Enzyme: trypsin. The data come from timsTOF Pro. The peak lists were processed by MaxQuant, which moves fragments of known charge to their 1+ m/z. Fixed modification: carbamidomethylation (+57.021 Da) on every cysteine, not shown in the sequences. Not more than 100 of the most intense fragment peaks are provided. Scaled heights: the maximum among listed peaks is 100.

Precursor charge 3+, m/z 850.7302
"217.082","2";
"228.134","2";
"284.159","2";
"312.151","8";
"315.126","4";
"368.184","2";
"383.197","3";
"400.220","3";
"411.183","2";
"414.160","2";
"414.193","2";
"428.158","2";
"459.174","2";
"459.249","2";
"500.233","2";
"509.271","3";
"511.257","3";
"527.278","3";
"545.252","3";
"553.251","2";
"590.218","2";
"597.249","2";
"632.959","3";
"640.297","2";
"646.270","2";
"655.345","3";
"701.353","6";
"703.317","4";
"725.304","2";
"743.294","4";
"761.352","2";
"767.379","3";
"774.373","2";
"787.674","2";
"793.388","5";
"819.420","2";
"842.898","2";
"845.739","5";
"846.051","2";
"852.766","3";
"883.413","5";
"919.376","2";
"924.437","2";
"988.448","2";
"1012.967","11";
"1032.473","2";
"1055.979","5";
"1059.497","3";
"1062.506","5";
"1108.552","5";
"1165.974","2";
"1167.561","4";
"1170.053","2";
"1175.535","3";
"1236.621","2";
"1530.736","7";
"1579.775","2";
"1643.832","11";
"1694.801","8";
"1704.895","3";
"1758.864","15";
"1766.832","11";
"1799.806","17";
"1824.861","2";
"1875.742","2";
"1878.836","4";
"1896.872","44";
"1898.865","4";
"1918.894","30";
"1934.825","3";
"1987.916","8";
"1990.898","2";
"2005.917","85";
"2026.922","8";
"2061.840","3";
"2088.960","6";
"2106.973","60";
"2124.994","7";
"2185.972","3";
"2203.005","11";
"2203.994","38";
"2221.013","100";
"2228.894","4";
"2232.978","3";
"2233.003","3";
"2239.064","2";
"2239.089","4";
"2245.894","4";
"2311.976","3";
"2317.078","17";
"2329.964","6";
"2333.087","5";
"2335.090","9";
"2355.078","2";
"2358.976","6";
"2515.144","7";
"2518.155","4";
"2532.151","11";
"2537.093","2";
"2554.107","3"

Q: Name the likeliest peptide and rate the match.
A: DTINTSCDIELLAACREEFHR
Assignment confidence: 99%

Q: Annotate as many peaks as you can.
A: 459.249 -> y3+, 1175.535 -> y9+, 701.353 -> y11++, 1530.736 -> y12+, 1643.832 -> y13+, 1758.864 -> y14+, 1918.894 -> y15+, 2005.917 -> y16+, 2106.973 -> y17+, 2221.013 -> y18+, 1167.561 -> y19++, 217.082 -> b2+, 545.252 -> b5+, 1987.916 -> y16-H2O+, 2088.960 -> y17-H2O+, 2203.005 -> y18-H2O+, 2203.994 -> y18-NH3+, 2317.078 -> y19-NH3+, 312.151 -> b3-H2O+, 228.134 -> internal IN

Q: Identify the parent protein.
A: Unconventional myosin-VI (Myo6, Q64331), residues 1064 to 1084.

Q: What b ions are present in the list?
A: b2 and b5.